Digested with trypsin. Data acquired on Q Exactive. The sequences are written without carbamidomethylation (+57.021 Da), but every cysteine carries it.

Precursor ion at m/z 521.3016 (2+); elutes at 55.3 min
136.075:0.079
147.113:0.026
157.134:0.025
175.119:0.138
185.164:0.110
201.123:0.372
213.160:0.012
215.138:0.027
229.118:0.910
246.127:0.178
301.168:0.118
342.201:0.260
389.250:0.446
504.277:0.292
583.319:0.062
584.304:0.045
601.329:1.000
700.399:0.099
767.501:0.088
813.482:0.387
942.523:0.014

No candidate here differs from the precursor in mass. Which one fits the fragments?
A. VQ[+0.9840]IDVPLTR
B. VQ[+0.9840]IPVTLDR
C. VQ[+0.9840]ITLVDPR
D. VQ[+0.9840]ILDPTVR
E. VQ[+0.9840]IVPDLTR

E, i.e. VQ[+0.9840]IVPDLTR. Tally of matched b and y ions: 7 for A, 7 for B, 6 for C, 6 for D and 10 for E.

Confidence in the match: near certain, 99%
Marked peaks:
601.329	y5
229.118	b2
389.250	y3
813.482	y7
201.123	a2
504.277	y4
342.201	b3
175.119	y1
301.168	y5^2+
185.164	internal IV-CO
700.399	y6
583.319	y5-H2O
584.304	y5-NH3
215.138	internal LT
942.523	y8
213.160	internal IV